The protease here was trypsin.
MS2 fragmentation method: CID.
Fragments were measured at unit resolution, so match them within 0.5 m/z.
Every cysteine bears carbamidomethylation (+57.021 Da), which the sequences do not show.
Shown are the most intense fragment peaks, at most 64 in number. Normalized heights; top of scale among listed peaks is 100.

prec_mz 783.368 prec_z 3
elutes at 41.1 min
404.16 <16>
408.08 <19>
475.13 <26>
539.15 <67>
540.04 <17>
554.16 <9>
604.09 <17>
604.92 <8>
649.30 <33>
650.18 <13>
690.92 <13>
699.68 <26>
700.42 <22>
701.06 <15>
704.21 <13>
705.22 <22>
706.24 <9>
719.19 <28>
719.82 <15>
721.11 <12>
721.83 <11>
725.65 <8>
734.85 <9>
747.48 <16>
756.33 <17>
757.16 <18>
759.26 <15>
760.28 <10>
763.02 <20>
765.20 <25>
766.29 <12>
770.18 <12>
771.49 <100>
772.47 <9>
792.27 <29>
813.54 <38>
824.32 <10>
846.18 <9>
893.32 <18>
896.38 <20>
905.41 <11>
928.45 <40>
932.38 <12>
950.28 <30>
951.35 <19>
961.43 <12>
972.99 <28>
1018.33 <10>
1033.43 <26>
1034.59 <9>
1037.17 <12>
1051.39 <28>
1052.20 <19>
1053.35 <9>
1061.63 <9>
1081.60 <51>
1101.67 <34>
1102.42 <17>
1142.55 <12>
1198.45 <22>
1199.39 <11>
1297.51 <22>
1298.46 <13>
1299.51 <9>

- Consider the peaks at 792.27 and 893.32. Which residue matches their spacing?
  They sit 101.05 apart, and that matches threonine (T) (residue mass 101.05).

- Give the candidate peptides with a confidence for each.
  APPAAMPSTSTEGVTGTSTEAQEK (almost certain, 99%)

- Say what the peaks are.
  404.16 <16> y3+
408.08 <19> b5+
475.13 <26> y4+
539.15 <67> b6+
540.04 <17> b6+ isotope
554.16 <9> ?
604.09 <17> y5+ or y12++
604.92 <8> ?
649.30 <33> b14++
650.18 <13> ?
690.92 <13> b15-H2O++
699.68 <26> b15++
700.42 <22> ?
701.06 <15> ?
704.21 <13> ?
705.22 <22> y6+
706.24 <9> y6+ isotope
719.19 <28> y14++ or b16-H2O++
719.82 <15> ?
721.11 <12> ?
721.83 <11> ?
725.65 <8> ?
734.85 <9> ?
747.48 <16> ?
756.33 <17> ?
757.16 <18> ?
759.26 <15> ?
760.28 <10> ?
763.02 <20> y15++
765.20 <25> ?
766.29 <12> ?
770.18 <12> ?
771.49 <100> ?
772.47 <9> ?
792.27 <29> y7+
813.54 <38> y16++
824.32 <10> b9+
846.18 <9> ?
893.32 <18> y8+
896.38 <20> ?
905.41 <11> y18++
928.45 <40> b20-H2O++
932.38 <12> ?
950.28 <30> y9+
951.35 <19> y9+ isotope
961.43 <12> ?
972.99 <28> b21++
1018.33 <10> ?
1033.43 <26> ?
1034.59 <9> ?
1037.17 <12> ?
1051.39 <28> y10+
1052.20 <19> y10+ isotope
1053.35 <9> ?
1061.63 <9> ?
1081.60 <51> y22-H2O++
1101.67 <34> b23++
1102.42 <17> ?
1142.55 <12> ?
1198.45 <22> b13+
1199.39 <11> b13+ isotope
1297.51 <22> b14+
1298.46 <13> b14+ isotope
1299.51 <9> ?

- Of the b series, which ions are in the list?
  b5, b6, b9, b13, b14, b15, b21 and b23.